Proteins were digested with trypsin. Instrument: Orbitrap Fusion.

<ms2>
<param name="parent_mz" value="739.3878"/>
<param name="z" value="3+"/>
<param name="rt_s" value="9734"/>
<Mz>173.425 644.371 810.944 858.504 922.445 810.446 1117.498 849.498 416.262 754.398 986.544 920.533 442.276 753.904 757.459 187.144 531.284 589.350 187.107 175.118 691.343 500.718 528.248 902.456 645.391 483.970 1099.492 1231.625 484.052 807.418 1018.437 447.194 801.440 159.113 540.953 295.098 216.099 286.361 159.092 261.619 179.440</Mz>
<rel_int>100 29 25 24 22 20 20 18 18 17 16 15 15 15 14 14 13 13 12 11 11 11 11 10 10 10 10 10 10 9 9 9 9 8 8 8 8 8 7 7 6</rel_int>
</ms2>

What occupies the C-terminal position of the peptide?
Arginine [R].

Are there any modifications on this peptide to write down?
Yes, the peptide carries oxidation on M5.

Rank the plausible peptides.
VLTEM(ox)TPDDVIQTLLDAGLR (near certain, 99%)

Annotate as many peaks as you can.
175.118  y1 +R
416.262  y4 +AGL
531.284  y5 +D
644.371  y6 +L
757.459  y7 +L
858.504  y8 +T
986.544  y9 +Q
691.343  b6
1018.437  b9 +PDD
1117.498  b10 +V
754.398  y14-H2O^2
1099.492  b10-H2O

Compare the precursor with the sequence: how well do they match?
The calculated m/z equals 739.3875; accordingly, the error equals +0.4 ppm.

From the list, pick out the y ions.
y1, y4, y5, y6, y7, y8 and y9.